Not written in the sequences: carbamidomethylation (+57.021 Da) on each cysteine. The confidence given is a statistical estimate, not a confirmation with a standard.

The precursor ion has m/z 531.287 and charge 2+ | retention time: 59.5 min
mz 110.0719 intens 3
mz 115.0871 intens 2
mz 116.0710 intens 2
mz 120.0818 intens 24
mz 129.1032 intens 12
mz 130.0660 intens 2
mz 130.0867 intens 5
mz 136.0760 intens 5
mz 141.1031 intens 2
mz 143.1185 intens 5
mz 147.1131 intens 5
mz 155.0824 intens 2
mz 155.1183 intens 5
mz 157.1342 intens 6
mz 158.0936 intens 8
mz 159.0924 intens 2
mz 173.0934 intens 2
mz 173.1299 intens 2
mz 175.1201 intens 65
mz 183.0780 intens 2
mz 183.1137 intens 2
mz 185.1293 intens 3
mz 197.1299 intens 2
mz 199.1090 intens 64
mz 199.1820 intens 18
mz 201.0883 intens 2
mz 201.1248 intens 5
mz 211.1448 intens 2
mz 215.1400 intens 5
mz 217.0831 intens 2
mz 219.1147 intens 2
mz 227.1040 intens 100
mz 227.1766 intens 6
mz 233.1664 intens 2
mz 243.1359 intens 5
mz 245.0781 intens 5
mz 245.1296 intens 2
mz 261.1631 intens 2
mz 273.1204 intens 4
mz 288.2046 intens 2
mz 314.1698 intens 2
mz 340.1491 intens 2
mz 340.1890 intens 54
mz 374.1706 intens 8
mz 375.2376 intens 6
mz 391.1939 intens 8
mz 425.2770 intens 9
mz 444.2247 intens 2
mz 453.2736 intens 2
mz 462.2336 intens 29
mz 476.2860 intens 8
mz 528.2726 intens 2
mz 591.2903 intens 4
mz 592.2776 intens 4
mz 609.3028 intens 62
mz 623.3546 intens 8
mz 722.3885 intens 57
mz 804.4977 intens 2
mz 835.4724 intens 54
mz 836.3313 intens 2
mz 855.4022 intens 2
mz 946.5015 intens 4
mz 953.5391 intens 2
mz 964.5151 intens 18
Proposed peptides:
  PELLFATDR	99%
Mods: none
Formula: C48H76N12O15
Share of listed intensity explained: 84%
Bond coverage: 7 of 8
Protein: Sec1 family domain-containing protein 2 (SCFD2, Q8WU76)
Species: Homo sapiens
Measured neutral mass: 1060.559 Da
Peaks accounted for:
175.1201,y1
391.1939,y3
462.2336,y4
609.3028,y5
722.3885,y6
835.4724,y7
964.5151,y8
227.1040,b2
340.1890,b3
453.2736,b4
158.0936,y1-NH3
273.1204,y2-NH3
374.1706,y3-NH3
444.2247,y4-H2O
591.2903,y5-H2O
592.2776,y5-NH3
946.5015,y8-H2O
199.1090,a2
425.2770,a4
155.0824,int. AT-H2O
173.0934,int. AT
199.1820,int. LL-CO
215.1400,int. EL-CO
217.0831,int. TD
219.1147,int. FA
227.1766,int. LL
233.1664,int. LF-CO
243.1359,int. EL
261.1631,int. LF
120.0818,imm F

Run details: Taxonomy: Homo sapiens. The peptide ions were fragmented by HCD.